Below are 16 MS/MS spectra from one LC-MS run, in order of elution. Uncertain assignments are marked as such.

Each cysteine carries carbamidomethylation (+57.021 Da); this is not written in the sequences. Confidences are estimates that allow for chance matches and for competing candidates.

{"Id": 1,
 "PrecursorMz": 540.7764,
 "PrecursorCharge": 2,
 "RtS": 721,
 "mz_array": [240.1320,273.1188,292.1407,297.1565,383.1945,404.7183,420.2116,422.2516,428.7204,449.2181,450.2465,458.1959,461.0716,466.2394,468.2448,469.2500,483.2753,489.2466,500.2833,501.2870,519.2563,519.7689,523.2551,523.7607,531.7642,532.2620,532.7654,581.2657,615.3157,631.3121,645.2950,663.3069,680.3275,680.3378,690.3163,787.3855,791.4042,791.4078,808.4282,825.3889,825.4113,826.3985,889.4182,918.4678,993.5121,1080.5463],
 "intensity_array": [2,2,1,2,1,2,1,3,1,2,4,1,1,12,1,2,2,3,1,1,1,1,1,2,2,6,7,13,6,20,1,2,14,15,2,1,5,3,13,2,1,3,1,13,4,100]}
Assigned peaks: y3 = 466.24, y4 = 581.27, y5 = 680.34, y6 = 808.43, y6^2+ = 404.72, y8 = 993.51, b3 = 273.12, b5 = 500.28, b6 = 615.32, y3-NH3 = 449.22, y5-NH3 = 663.31, y6-NH3 = 791.40, y7-H2O = 918.47, parent-H2O^2+ = 531.76, parent-NH3^2+ = 532.26, parent = 1080.55, parent-NH3^2+ 13C = 532.77
Interpretation: SGQKVDYQR [99%]
Calculated monoisotopic mass: 1079.5360 Da
Bonds covered: 5 of 8
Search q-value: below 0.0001

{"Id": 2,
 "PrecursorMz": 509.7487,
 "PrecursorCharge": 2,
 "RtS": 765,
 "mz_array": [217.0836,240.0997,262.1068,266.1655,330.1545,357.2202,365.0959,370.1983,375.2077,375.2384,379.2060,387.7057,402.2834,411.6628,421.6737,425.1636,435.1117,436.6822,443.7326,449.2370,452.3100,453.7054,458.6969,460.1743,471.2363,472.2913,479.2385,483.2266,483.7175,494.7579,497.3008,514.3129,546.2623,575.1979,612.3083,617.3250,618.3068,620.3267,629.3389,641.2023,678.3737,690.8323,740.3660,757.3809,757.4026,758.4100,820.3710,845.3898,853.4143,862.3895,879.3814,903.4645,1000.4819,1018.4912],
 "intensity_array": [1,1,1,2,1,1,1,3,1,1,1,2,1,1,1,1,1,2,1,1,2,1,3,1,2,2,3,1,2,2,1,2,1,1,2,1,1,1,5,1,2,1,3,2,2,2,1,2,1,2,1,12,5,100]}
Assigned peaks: y7 = 903.46, b5 = 575.20, y4-NH3 = 514.31, y5-NH3 = 629.34, y6-NH3 = 757.40, y6-NH3^2+ = 379.21, a2 = 217.08, parent = 1018.49
Interpretation: DEQDSLRR [90%]
Calculated monoisotopic mass: 1017.4839 Da
Bonds covered: 2 of 7
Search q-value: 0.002

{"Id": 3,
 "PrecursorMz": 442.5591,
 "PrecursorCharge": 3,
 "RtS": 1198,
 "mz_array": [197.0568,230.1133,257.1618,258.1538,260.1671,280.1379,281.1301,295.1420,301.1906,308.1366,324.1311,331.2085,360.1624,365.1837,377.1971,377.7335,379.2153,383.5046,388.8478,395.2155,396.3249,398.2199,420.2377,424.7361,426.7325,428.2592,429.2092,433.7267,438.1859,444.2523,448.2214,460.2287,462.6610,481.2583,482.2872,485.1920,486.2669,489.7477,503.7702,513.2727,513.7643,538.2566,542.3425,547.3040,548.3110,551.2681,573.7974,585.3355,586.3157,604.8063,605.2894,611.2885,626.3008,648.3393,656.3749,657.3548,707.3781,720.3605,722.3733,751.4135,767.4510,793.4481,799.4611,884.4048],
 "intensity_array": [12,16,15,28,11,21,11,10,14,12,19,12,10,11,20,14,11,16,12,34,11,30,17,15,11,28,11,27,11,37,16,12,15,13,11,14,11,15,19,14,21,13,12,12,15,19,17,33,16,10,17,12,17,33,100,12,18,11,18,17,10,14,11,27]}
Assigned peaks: y6 = 720.36, y9^2+ = 513.27, b2 = 230.11, y2-CH4SO = 258.15, y4-CH4SO = 486.27, y5-CH4SO = 585.34, y6-CH4SO = 656.37, b6-NH3^2+ = 295.14
Interpretation: TQAPAHAVLDM(+15.99)R [90%]
Calculated monoisotopic mass: 1324.6558 Da
Bonds covered: 3 of 11
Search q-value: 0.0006

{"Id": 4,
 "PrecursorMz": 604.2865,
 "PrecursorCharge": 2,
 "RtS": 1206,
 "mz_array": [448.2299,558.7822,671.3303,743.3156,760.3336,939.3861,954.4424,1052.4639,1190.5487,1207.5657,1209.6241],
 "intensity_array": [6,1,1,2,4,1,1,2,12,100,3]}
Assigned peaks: y3 = 448.23, b7 = 760.33, b7-NH3 = 743.32, parent = 1207.57
Interpretation: RLGASCDWSR [60%] or something else [40%]

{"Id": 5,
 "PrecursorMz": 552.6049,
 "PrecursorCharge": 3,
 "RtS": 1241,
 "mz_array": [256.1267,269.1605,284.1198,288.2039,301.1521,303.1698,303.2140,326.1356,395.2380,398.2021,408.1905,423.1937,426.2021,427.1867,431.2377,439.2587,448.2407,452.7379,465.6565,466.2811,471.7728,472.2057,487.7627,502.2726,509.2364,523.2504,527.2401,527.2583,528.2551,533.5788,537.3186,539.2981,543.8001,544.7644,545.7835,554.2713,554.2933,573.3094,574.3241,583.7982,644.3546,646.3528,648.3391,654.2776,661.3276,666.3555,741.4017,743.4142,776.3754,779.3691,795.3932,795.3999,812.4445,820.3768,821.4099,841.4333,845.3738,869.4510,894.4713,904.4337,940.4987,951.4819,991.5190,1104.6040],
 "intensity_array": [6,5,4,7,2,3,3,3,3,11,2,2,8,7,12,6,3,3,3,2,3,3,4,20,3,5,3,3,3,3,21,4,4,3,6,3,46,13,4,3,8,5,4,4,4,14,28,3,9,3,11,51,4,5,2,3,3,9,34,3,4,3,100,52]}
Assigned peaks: y5 = 431.24, y6 = 502.27, y7 = 573.31, y8 = 644.35, y9 = 741.40, y10 = 812.44, y11 = 869.45, y12 = 940.50, y14^2+ = 583.80, y10-NH3 = 795.40, y10-NH3^2+ = 398.20, y16-NH3^2+ = 661.33, b5-H2O = 472.21, int PEAGA = 426.20, int PEAGAP = 523.25
Interpretation: TDTTAPEAGAPAAAAGGAR [99%]
Calculated monoisotopic mass: 1654.7911 Da
Bonds covered: 9 of 18
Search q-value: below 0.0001

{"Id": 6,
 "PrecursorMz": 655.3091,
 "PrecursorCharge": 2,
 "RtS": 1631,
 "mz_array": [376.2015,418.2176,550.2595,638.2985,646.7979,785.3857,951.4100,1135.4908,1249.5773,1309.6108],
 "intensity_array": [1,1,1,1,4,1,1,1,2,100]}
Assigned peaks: y3 = 418.22, b10 = 1135.49, parent-NH3^2+ = 646.80, parent = 1309.61
Interpretation: RPMSEFSGGWR [60%] or something else [40%]

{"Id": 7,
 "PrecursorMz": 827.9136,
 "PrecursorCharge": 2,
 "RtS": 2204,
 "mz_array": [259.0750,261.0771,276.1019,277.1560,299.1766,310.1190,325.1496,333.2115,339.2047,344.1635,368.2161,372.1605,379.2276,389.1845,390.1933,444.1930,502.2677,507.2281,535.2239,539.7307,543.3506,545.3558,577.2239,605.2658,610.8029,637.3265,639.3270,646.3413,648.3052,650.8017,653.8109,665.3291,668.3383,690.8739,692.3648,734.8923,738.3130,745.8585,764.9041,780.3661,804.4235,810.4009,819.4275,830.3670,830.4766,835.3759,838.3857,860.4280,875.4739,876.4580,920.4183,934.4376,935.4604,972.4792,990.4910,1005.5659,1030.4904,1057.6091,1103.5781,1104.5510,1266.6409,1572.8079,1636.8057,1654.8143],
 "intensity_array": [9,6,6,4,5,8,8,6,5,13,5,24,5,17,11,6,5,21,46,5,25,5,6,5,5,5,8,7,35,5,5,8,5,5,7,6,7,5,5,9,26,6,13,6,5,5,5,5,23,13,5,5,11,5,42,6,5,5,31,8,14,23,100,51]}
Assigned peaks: y3 = 333.21, y5 = 543.35, y7 = 804.42, y8 = 875.47, y9 = 990.49, y10 = 1103.58, y11 = 1266.64, b2 = 276.10, b3 = 389.18, b5 = 665.33, b6 = 780.37, y9-H2O = 972.48, b2-NH3 = 259.08, b3-NH3 = 372.16, b4-NH3 = 535.22, b5-NH3 = 648.31, b8-H2O = 934.44, parent = 1654.81, int IY = 277.16
Interpretation: QM(+15.99)IYLDATCPLVSK [99%]
Calculated monoisotopic mass: 1653.8106 Da
Bonds covered: 8 of 13
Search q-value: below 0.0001

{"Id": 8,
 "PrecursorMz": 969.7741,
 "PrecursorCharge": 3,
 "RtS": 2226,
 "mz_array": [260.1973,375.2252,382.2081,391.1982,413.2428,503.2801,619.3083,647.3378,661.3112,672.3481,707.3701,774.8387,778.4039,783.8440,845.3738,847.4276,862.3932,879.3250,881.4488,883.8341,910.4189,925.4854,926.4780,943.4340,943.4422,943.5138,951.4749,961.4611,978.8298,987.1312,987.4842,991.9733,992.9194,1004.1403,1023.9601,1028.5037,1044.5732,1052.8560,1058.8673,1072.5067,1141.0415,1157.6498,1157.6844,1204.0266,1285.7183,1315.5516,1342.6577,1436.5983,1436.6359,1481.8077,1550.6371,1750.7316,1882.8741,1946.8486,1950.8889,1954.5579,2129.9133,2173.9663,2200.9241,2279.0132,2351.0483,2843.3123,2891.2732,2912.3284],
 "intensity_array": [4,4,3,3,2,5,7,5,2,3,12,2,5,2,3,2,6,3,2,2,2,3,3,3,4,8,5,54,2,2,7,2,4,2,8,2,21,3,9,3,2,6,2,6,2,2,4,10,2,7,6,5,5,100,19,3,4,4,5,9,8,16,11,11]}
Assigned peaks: y2 = 260.20, y3 = 375.23, y4 = 503.28, y6 = 707.37, y7 = 778.40, y8 = 925.49, y9 = 1072.51, y12 = 1436.60, y15 = 1750.73, y17 = 1946.85, b3 = 391.20, b5 = 619.31, b7 = 862.39, b8 = 961.46, b12 = 1342.66, b18 = 2129.91, b19 = 2200.92, b7-NH3 = 845.37, b8-H2O = 943.44, b23-H2O^2+ = 1315.55, int PVGQ = 382.21
Interpretation: FKDEVNEVPVGQECGM(+15.99)M(+15.99)FAGFQDIK [99%]
Calculated monoisotopic mass: 2906.2925 Da
Bonds covered: 14 of 24
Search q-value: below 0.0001

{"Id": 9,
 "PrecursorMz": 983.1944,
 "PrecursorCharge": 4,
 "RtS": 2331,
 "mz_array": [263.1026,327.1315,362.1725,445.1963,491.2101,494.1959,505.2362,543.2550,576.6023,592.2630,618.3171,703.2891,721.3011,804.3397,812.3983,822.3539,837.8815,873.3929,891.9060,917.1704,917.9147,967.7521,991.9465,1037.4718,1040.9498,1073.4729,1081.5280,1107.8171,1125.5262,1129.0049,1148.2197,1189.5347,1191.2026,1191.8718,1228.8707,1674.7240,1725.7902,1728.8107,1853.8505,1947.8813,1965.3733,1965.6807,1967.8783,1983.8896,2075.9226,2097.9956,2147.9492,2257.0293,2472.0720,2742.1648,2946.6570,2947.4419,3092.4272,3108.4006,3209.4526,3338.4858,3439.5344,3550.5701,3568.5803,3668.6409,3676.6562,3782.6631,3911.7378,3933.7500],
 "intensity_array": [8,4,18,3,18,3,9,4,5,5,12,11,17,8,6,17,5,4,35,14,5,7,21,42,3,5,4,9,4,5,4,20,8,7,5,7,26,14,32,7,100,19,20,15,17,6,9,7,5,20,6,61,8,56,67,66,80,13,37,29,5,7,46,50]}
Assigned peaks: y5 = 505.24, y6 = 618.32, y8 = 812.40, y10^2+ = 543.26, y16 = 1725.79, y17^2+ = 891.91, y18 = 1853.85, y19^2+ = 991.95, y26 = 2742.16, y29 = 3108.40, y30 = 3209.45, y31 = 3338.49, y32 = 3439.53, y33 = 3568.58, y35 = 3782.66, b2 = 263.10, b3 = 362.17, b4 = 491.21, b5 = 592.26, b6 = 721.30, b7 = 822.35, b15 = 1674.72, b15^2+ = 837.88, b17 = 1947.88, b19 = 2147.95, b34^3+ = 1228.87, y33-H2O = 3550.57, b6-H2O = 703.29, b7-H2O = 804.34, parent^2+ = 1965.37, int GPDG = 327.13, int DVET = 445.20
Interpretation: FDVETETPIRGPDGCCIEAGPDEIGECIGHIGSDAR [50%] or FDVETETPIRGPDGCCIEAGPEEVGECIGHIGSDAR [40%]

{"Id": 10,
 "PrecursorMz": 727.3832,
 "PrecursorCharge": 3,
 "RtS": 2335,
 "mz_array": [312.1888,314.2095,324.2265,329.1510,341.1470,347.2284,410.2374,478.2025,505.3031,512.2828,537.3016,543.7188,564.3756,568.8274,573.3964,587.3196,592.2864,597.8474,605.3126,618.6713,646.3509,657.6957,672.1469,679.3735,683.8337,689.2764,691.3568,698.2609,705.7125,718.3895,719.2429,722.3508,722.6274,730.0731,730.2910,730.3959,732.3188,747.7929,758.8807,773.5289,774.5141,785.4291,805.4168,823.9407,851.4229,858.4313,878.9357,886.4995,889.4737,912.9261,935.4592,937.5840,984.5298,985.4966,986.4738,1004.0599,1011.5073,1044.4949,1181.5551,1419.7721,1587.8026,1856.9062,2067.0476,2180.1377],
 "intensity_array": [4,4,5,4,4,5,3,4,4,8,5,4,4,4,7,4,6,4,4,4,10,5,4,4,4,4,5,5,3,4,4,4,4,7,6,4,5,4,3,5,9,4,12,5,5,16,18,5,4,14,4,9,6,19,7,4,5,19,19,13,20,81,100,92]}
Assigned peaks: y6 = 646.35, y8 = 858.43, y10 = 1044.49, y11 = 1181.56, y18 = 1856.91, y19^2+ = 985.50, y20 = 2067.05, b3 = 324.23, b11^2+ = 568.83, b14 = 1419.77, b16-H2O = 1587.80, parent = 2180.14, int PIT = 312.19
Interpretation: LPITGSVFLAHGEPDATEGLR [90%]
Calculated monoisotopic mass: 2179.1273 Da
Bonds covered: 8 of 20
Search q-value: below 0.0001

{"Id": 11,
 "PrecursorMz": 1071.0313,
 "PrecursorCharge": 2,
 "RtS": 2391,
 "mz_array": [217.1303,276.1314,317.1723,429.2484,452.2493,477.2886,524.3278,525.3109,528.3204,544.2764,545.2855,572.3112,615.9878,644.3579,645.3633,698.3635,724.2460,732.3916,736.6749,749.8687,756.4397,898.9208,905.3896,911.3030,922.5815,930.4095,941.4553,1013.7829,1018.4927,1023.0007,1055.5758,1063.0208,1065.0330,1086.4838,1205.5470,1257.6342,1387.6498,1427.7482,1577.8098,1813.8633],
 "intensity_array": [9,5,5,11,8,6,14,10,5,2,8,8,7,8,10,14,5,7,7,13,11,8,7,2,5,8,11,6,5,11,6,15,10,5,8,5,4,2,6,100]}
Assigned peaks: y6 = 698.36, y10 = 1086.48, y14^2+ = 749.87, y17 = 1813.86, b5 = 572.31, b7 = 756.44, b10 = 1055.58, y17-NH3^2+ = 898.92
Interpretation: EVVPFAIEGIESGDVTEGHR [90%]
Calculated monoisotopic mass: 2140.0437 Da
Bonds covered: 6 of 19
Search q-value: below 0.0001

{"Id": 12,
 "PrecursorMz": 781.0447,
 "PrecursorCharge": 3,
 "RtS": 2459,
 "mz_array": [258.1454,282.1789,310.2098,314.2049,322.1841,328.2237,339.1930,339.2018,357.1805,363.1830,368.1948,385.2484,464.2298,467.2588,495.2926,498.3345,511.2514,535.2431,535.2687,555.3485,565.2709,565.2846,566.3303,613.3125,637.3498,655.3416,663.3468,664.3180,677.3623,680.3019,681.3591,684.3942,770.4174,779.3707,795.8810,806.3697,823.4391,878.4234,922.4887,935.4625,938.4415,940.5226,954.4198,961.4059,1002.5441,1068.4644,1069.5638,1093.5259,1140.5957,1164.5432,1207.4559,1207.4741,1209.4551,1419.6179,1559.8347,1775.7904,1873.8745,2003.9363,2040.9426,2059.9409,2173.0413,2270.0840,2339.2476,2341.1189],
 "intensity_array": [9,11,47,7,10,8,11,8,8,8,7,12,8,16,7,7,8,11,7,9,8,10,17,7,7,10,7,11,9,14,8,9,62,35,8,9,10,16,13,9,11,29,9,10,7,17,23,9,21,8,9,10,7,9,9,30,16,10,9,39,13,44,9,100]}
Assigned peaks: y3 = 363.18, y4 = 464.23, y5 = 535.27, y6 = 664.32, y8 = 961.41, y10 = 1207.47, y12 = 1419.62, y16 = 1775.79, y19 = 2059.94, y20 = 2173.04, y21 = 2270.08, b3 = 282.18, b4 = 339.20, b5 = 467.26, b6 = 566.33, b9 = 823.44, b10 = 922.49, y2-H2O = 258.15, parent = 2341.12, int PLGQV = 495.29
Interpretation: APLGQVADAVIVDMHCEATSEK [99%]
Calculated monoisotopic mass: 2340.1090 Da
Bonds covered: 14 of 21
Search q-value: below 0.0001

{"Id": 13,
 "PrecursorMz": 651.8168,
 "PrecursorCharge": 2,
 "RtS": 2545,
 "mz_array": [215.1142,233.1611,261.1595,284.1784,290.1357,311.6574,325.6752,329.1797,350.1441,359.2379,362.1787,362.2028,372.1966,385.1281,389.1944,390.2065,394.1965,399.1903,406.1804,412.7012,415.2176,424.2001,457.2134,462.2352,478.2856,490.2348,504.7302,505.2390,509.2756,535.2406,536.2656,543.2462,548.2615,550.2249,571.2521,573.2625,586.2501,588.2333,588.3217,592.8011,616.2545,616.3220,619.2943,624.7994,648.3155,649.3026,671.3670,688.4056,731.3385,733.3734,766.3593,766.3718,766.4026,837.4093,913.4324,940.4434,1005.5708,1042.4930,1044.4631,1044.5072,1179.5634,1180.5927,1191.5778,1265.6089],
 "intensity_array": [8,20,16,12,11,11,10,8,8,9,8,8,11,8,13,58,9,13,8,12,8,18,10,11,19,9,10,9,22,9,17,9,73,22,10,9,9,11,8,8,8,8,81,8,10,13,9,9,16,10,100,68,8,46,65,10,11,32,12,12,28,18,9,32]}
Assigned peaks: y6 = 548.26, y7 = 619.29, y8 = 766.37, y9 = 913.43, y9^2+ = 457.21, y10 = 1042.49, b2 = 261.16, b3 = 390.21, b3-H2O = 372.20, a2 = 233.16, a3 = 362.20
Interpretation: FLEFFAGGGMAR [90%]
Calculated monoisotopic mass: 1301.6227 Da
Bonds covered: 5 of 11
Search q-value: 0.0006

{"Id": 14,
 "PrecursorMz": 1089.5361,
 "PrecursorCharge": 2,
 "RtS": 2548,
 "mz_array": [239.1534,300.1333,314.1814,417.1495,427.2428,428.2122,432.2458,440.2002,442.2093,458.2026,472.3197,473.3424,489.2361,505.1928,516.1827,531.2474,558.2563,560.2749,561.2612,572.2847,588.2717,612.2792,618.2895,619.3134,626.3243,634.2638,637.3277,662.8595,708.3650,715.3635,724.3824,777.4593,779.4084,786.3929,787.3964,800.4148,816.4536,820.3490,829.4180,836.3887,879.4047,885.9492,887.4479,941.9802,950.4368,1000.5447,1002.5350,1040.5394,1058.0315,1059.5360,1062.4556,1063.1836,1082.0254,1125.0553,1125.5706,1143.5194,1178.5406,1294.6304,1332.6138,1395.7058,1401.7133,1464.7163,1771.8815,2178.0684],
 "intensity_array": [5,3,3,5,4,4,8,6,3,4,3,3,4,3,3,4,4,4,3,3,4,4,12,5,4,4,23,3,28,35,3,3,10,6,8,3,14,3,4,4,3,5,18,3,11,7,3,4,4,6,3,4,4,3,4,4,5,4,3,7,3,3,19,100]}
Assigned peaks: y4 = 432.25, y7 = 715.36, y8 = 786.39, y9 = 887.45, y10 = 1000.54, b4 = 489.24, b5 = 618.29, b7 = 836.39, b8 = 950.44, b10 = 1178.54, y14-H2O = 1395.71, b9-NH3 = 1062.46, parent = 2178.07
Interpretation: LM(+15.99)DLEFANEVLTAPGEAVDK [90%]
Calculated monoisotopic mass: 2177.0562 Da
Bonds covered: 9 of 19
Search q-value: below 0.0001

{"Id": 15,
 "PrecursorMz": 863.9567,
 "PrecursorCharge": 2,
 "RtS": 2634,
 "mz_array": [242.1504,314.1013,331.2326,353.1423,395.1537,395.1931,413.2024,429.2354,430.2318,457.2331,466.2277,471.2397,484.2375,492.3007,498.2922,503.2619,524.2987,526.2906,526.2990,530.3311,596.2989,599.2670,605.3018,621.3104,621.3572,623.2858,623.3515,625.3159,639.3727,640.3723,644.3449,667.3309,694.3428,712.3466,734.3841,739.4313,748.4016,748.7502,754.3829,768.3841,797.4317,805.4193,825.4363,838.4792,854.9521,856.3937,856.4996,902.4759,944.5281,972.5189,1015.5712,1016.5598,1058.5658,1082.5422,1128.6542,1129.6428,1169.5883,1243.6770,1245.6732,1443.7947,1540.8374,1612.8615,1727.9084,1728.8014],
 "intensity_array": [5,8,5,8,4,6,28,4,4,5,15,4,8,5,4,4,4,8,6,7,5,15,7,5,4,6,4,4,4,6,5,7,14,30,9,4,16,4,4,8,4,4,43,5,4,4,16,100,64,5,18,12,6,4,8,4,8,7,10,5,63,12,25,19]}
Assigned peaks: y6 = 621.31, y7 = 734.38, y8 = 805.42, y9 = 902.48, y10 = 1015.57, y11 = 1128.65, y12 = 1243.68, y14 = 1443.79, y15 = 1540.84, b5 = 484.24, b6 = 599.27, b7 = 712.35, b8 = 825.44, y9-CH4SO = 838.48, y16-H2O^2+ = 797.43, b4-H2O = 353.14, b5-H2O = 466.23, b7-H2O = 694.34, parent-H2O^2+ = 854.95, int LQ = 242.15, int PSLD = 413.20, int SLDI = 429.24, int PSLDI = 526.29, int PSLDIL = 639.37
Interpretation: DAPSLDILPALQAM(+15.99)GAK [99%]
Calculated monoisotopic mass: 1725.8971 Da
Bonds covered: 9 of 16
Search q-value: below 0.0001

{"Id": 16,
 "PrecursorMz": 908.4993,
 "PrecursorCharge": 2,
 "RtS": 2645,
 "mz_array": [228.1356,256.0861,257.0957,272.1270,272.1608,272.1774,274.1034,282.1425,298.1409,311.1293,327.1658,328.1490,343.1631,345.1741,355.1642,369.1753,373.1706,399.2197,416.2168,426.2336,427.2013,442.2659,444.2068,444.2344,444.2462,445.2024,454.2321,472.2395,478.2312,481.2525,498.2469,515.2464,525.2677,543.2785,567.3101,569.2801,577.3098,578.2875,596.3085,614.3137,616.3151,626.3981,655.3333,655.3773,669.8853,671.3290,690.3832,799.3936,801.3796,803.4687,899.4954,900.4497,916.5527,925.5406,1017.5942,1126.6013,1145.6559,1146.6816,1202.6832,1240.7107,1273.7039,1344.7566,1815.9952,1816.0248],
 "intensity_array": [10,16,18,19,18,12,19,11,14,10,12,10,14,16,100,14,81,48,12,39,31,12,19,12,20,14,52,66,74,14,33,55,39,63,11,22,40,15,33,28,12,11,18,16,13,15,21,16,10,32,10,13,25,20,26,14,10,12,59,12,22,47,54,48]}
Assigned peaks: y4 = 478.23, y5 = 577.31, y6 = 690.38, y7 = 803.47, y8 = 916.55, y9 = 1017.59, y10 = 1145.66, y11 = 1202.68, y12 = 1273.70, y13 = 1344.76, b3 = 272.13, b4 = 373.17, b5 = 472.24, b6 = 543.28, b7 = 614.31, b8 = 671.33, b9 = 799.39, b10 = 900.45, b12 = 1126.60, b4-H2O = 355.16, b5-H2O = 454.23, b6-H2O = 525.27, b7-H2O = 596.31, a4 = 345.17, a5 = 444.25, parent-H2O^2+ = 899.50, parent = 1816.00, int TVA = 272.16, int GDT = 274.10
Interpretation: VGDTVAAGQTLLIVEAMK [99%]
Calculated monoisotopic mass: 1814.9812 Da
Bonds covered: 12 of 17
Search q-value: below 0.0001

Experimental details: The sample was sourced from Caulobacter vibrioides NA1000. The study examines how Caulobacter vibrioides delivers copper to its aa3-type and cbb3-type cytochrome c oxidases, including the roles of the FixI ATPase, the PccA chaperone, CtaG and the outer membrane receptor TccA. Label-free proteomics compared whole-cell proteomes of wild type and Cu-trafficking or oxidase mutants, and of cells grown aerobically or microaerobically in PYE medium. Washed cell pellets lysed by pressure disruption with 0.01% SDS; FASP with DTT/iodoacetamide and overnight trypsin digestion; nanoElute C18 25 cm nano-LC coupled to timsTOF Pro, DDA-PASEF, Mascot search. Recorded for this sample: strain: NA1000; material: whole cells. Proteins were proteolysed with trypsin. Analysis was carried out on timsTOF Pro.